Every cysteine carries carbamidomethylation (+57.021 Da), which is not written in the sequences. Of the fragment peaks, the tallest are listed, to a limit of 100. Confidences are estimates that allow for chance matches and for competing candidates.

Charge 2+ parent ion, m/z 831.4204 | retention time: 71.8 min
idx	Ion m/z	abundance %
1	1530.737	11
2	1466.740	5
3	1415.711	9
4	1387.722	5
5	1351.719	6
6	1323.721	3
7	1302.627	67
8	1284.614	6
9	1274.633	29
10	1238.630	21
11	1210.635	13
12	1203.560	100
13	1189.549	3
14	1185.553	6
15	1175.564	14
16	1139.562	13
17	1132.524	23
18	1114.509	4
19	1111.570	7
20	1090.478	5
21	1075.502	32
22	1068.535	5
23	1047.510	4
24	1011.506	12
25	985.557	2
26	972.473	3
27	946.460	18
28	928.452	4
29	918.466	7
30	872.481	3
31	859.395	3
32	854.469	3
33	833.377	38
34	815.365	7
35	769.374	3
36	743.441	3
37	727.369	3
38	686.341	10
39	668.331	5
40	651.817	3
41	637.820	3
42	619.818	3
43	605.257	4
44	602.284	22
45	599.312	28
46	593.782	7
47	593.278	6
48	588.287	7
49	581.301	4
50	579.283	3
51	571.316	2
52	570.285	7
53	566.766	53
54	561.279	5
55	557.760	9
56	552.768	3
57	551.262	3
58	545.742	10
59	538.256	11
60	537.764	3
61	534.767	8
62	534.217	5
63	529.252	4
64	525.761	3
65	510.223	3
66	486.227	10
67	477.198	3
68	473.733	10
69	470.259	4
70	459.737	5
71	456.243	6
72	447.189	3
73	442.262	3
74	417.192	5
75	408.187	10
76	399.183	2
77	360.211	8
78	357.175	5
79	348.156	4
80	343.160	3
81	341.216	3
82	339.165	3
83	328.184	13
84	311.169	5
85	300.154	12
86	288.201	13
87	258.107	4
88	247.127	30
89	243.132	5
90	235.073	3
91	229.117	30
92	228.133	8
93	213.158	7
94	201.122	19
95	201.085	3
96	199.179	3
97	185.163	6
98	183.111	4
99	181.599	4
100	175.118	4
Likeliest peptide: ERAEISM(ox)LEGAVLDI 99%
PTMs: oxidation on M7; Calculated mass: 1660.8342 Da; Backbone bonds with an ion: 11 of 14; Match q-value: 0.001; Specificity: one end was not made by the enzyme; Residues the ladder does not order: E1-E4
Assigned peaks:
int(IS-H2O): 183.111
int(VL-CO): 185.163
int(AE): 201.085
int(IS): 201.122
int(VL): 213.158
int(GAV): 228.133
y2-H2O: 229.117
int(SM(ox)): 235.073
int(EI): 243.132
y2: 247.127
int(EGA): 258.107
int(LEG): 300.154
int(VLD): 328.184
int(GAVL): 341.216
int(ISM(ox)): 348.156
int(EGAV): 357.175
y3: 360.211
b7-H2O^2+: 408.187
b7^2+: 417.192
int(M(ox)LEG): 447.189
b8^2+: 473.733
int(EISM(ox)): 477.198
b4: 486.227
b9-H2O^2+: 529.252
b9^2+: 538.256
b10-H2O^2+: 557.760
b10^2+: 566.766
a5: 571.316
b5-H2O: 581.301
b11-H2O^2+: 593.278
b11-H2O^2+ 13C: 593.782
b5: 599.312
b11^2+: 602.284
b12^2+: 651.817
b6-H2O: 668.331
b6: 686.341
b7-CH4SO: 769.374
b7-H2O: 815.365
b7: 833.377
a8: 918.466
b8-H2O: 928.452
b8: 946.460
b9-CH4SO: 1011.506
a9: 1047.510
b9: 1075.502
b10-H2O: 1114.509
b10: 1132.524
b11-CH4SO: 1139.562
a11: 1175.564
b11-H2O: 1185.553
b11: 1203.560
b12-CH4SO: 1238.630
a12: 1274.633
b12-H2O: 1284.614
b12: 1302.627
b13-CH4SO: 1351.719
a13: 1387.722
b13: 1415.711
b14-CH4SO: 1466.740
b14: 1530.737

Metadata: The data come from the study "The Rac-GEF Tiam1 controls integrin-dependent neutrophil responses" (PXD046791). This sample is of Mus musculus origin. The sample: material: neutrophils; treatment: fMLP; bait GST-Rac1-G15A; extract: GST-Rac1-G15A pull-down, high-pH reversed-phase fractions. enzyme=trypsin. Peptides were fragmented with HCD and the spectra were recorded on Orbitrap Fusion Lumos.